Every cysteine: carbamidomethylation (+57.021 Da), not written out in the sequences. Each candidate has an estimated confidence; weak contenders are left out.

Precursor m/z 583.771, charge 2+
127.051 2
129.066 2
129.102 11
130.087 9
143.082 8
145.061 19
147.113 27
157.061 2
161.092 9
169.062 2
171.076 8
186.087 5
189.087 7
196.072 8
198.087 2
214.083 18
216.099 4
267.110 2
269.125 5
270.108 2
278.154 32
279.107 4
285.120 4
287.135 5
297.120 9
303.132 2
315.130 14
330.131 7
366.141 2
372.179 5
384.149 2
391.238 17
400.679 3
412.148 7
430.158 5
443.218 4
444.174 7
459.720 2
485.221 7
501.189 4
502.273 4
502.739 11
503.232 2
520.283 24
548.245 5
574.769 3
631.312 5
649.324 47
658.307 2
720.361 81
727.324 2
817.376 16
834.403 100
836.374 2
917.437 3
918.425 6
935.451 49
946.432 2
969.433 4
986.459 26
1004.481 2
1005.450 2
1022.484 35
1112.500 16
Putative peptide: GSSTNAEELMK, very high, 99%
PTMs: none
Intensity explained: 84%
Bonds covered: 9 of 10
From protein: Deoxyribodipyrimidine photo-lyase (LOC113502134, A0A7E5WF40)
Residues: 34-44
Species: Trichoplusia ni
Observed mass: 1165.527 Da
Order not fixed by the main ion series: G1-S2
Peak assignments:
127.051 b2-H2O
129.102 y1-H2O
130.087 y1-NH3
145.061 b2
147.113 y1
161.092 internal-ST-CO
171.076 internal-ST-H2O
186.087 internal-NA
189.087 internal-ST
198.087 internal-TN-H2O
214.083 b3-H2O
216.099 internal-TN
269.125 internal-TNA-H2O
278.154 y2
285.120 internal-STN-H2O
287.135 internal-TNA
303.132 internal-STN
315.130 b4-H2O
330.131 internal-AEE
372.179 internal-EEL
391.238 y3
430.158 b5-NH3
443.218 internal-AEEL
444.174 internal-NAEE
459.720 y8-NH3 2+
502.273 y4-H2O
502.739 y9-H2O 2+
503.232 y9-NH3 2+
520.283 y4
574.769 p-H2O 2+
631.312 y5-H2O
649.324 y5
720.361 y6
817.376 y7-NH3
834.403 y7
917.437 y8-H2O
918.425 y8-NH3
935.451 y8
1004.481 y9-H2O
1005.450 y9-NH3
1022.484 y9

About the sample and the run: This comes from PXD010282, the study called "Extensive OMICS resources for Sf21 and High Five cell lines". Organisms in this study: Spodoptera frugiperda and Trichoplusia ni. Sample conditions: strain: High Five; material: cells; extract: tryptic peptides, high pH reversed-phase prefractionated; method: MaxQuant Andromeda peak list, HCD FTMS. Peptides were produced with trypsin as the protease. Fragments with a clear isotope pattern were recalculated as singly charged ions.